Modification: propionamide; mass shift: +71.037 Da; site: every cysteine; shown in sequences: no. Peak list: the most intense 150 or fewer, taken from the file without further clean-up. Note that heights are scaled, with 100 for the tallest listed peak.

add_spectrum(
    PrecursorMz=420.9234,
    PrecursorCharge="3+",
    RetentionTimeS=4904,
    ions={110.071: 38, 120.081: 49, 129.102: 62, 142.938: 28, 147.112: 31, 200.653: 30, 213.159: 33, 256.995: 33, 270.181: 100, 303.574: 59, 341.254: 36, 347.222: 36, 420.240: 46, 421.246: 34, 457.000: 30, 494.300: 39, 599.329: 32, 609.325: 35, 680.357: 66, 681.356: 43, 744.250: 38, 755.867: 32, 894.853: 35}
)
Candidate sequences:
1. VIGVLVADFSLK (prob. 0.99)
Modifications: none
Elemental formula: C60H101N13O16
Calculated monoisotopic mass: 1259.7489 Da
Matched intensity: 51%
Measured neutral mass: 1259.748 Da
Order taken from the database: V1-I2, V4-V6, S10-L11
Peak identities: 120.081 -> immonium F | 129.102 -> y1-H2O | 147.112 -> y1 | 213.159 -> b2 | 270.181 -> b3 | 347.222 -> y3 | 494.300 -> y4 | 609.325 -> y5 | 680.357 -> y6 | 681.356 -> y6 13C

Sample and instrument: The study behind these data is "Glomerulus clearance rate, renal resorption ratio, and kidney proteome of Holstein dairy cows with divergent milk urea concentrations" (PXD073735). The sample derives from Bos taurus. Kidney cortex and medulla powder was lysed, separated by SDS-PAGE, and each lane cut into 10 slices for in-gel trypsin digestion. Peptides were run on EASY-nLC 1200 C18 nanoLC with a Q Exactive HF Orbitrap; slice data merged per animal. Sample details: strain: German Holstein; material: kidney cortex and medulla; medium: total mixed ration, 15% crude protein. The digestion used trypsin. Source instrument: Q Exactive HF.